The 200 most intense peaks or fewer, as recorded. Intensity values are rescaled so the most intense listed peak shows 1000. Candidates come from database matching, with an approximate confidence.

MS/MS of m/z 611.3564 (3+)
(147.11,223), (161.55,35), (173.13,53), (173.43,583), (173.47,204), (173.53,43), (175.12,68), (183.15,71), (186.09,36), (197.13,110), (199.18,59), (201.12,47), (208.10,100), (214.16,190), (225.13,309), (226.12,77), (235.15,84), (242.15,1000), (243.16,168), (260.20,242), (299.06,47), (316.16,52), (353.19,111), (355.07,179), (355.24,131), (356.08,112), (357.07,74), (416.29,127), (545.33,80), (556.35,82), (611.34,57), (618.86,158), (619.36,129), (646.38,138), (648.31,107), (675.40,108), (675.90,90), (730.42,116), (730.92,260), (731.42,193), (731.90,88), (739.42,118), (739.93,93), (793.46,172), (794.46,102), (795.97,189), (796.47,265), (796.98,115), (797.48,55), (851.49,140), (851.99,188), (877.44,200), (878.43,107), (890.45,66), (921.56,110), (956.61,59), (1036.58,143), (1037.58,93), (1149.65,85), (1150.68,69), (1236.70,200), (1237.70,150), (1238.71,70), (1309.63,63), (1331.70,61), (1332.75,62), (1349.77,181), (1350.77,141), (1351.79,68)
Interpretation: LQIQLSLDKFTEGVIK
Conf.: firm, 99%
Modifications: none
Chemical formula: C84H142N20O25
Theoretical neutral mass: 1831.0455 Da
Mass error: +1.0 ppm
Bond coverage: 13 of 15
From protein: C4-dicarboxylate anaerobic carrier (HMPREF0397_1069, D5RCY4)
Organism: Fusobacterium nucleatum
Precursor neutral mass: 1831.047 Da
Fragment ions: 147.11 y(1) | 201.12 internal-LS | 214.16 a(2) | 225.13 b(2)-NH3 | 242.15 b(2) | 243.16 b(2) 13C | 260.20 y(2) | 355.24 b(3) | 416.29 y(4) | 545.33 y(5) | 618.86 y(11)²⁺ | 619.36 y(11)²⁺ 13C | 646.38 y(6) | 675.40 y(12)²⁺ | 730.42 y(13)-H2O²⁺ | 730.92 y(13)-NH3²⁺ | 731.42 y(13)-NH3²⁺ 13C | 739.42 y(13)²⁺ | 793.46 y(7) | 794.46 y(7) 13C | 795.97 y(14)²⁺ | 796.47 y(14)²⁺ 13C | 851.49 y(15)-NH3²⁺ | 851.99 y(15)-NH3²⁺ 13C | 921.56 y(8) | 1036.58 y(9) | 1037.58 y(9) 13C | 1149.65 y(10) | 1236.70 y(11) | 1237.70 y(11) 13C | 1238.71 y(11) 13C2 | 1332.75 y(12)-NH3 | 1349.77 y(12) | 1350.77 y(12) 13C

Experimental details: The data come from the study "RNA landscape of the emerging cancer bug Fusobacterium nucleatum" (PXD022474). Sample source (organism): Fusobacterium nucleatum subsp. nucleatum ATCC 23726. Conditions of this sample: strain: ATCC 23726. Enzymatic digestion was performed using trypsin. Acquisition: HCD on Orbitrap Fusion.